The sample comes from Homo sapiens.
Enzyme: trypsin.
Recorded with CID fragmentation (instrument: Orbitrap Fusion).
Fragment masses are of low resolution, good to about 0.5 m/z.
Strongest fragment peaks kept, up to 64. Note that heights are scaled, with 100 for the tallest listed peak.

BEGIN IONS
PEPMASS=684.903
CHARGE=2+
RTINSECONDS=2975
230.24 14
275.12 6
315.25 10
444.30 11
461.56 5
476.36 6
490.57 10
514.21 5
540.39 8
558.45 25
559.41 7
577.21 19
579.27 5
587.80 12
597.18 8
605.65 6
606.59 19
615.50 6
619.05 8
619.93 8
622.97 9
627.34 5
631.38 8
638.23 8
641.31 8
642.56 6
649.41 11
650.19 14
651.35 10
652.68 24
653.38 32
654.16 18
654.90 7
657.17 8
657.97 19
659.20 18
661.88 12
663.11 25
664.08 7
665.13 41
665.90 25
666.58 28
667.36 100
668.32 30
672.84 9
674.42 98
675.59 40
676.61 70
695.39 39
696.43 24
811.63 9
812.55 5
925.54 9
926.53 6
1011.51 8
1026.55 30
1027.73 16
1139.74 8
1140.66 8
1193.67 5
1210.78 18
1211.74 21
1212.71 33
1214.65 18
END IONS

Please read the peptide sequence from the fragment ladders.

Since the precursor at m/z 684.903 has charge 2+, its neutral mass is 1367.791 Da.

The y ions, taken from the C-terminus, build up from water plus a proton (19.018):
y 577.21: +558.19 = a gap (residues unknown)
y 674.42: +97.21 = P
y 925.54: +251.12 = a gap consistent with H + N
y 1026.55: +101.01 = T
Interval from the last y ion to the full peptide (MH+): 342.25 = L/I with the terminal +229.16

b ions read from the N-terminal end; the starting point is a proton (1.007):
b2 444.30: +443.29 = a gap consistent with D + V, or L/I + T, after taking off the terminal +229.16
b3 558.45: +114.15 = N
b4 695.39: +136.94 = H

What the steps support is [TMT6plex]-LTNHP[558.19]; they leave the rest open. I and L are not distinguished.

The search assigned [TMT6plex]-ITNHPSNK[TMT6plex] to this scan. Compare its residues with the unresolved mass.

- SNK[TMT6plex]: calculated 558.333, observed 558.19
Its calculated mass is 1367.793 Da, and the precursor gives 1367.791.

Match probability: 99%
Assignments:
| m/z | ion |
|---|---|
| 315.25 | a1+ |
| 444.30 | b2+ |
| 540.39 | b3-H2O+ |
| 558.45 | b3+ |
| 577.21 | y3+ |
| 674.42 | y4+ |
| 675.59 | y4+ M+1 |
| 695.39 | b4+ |
| 925.54 | y6+ |
| 926.53 | y6+ M+1 |
| 1026.55 | y7+ |
| 1027.73 | y7+ M+1 |